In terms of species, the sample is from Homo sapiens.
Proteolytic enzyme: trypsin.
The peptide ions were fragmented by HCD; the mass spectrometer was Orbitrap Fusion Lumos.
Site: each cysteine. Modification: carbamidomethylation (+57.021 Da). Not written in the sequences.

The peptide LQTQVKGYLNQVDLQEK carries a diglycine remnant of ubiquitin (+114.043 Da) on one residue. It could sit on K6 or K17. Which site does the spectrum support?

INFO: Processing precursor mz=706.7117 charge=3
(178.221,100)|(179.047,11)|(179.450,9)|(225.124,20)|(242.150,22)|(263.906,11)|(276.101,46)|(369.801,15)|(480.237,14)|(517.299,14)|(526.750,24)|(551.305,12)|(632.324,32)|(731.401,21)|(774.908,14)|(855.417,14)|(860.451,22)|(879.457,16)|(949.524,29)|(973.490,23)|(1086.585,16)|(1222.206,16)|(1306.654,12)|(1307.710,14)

The assignment to K6 agrees with y5 at 632.324, y6 at 731.401 and y9 at 1086.585, while the assignment to K17 does not. The peptide is LQTQVK(+114.04)GYLNQVDLQEK; the site is K6.

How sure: confident
Peak identities: b2-NH3 225.124; b2 242.150; y4 517.299; y5 632.324; y6 731.401; y12++ 774.908; y14-H2O++ 879.457; y8 973.490; y9 1086.585; y11 1306.654